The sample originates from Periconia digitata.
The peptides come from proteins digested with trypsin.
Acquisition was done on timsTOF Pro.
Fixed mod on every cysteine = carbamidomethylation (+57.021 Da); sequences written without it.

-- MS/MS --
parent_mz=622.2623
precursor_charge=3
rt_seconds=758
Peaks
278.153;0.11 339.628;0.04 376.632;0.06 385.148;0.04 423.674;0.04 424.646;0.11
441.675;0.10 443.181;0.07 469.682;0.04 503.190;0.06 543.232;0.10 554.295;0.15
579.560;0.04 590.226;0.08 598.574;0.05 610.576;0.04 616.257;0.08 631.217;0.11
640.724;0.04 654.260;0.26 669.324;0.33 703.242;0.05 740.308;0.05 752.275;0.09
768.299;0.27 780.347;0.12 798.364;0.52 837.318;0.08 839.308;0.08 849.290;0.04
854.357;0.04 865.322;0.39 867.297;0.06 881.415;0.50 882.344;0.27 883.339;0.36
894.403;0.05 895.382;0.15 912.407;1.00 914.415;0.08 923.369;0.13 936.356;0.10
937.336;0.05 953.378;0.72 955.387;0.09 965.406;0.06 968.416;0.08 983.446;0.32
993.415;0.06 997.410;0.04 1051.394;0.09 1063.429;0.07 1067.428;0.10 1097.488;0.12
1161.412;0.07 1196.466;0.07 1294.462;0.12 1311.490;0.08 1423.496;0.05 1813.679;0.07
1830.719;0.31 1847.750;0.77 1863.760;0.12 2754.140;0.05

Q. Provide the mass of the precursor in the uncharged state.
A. In daltons, 1863.765, from (m/z − 1.00728) × 3.

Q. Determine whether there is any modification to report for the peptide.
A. No reportable modification.

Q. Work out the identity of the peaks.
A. 278.153 [y2], 554.295 [y4], 669.324 [y5], 798.364 [y6], 912.407 [y7], 983.446 [y8], 1097.488 [y9], 654.260 [b5], 768.299 [b6], 882.344 [b7], 441.675 [b7++], 953.378 [b8], 1067.428 [b9], 1196.466 [b10], 1311.490 [b11], 780.347 [y6-H2O], 894.403 [y7-H2O], 895.382 [y7-NH3], 865.322 [b7-NH3], 936.356 [b8-NH3], 590.226 [b10-NH3++], 1294.462 [b11-NH3], 740.308 [a6], 616.257 [parent-H2O+++]

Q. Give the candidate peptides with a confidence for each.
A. IHDCQNNANEDIYMK, 99%

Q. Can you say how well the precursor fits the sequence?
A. The m/z calculates to 622.2699, so the error is -12.3 ppm.

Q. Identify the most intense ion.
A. That's y7 at m/z 912.407, in other words the last 7 residues (NEDIYMK), charge 1+.

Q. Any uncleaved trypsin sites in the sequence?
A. None present.

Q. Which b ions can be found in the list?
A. b5, b6, b7, b8, b9, b10 and b11.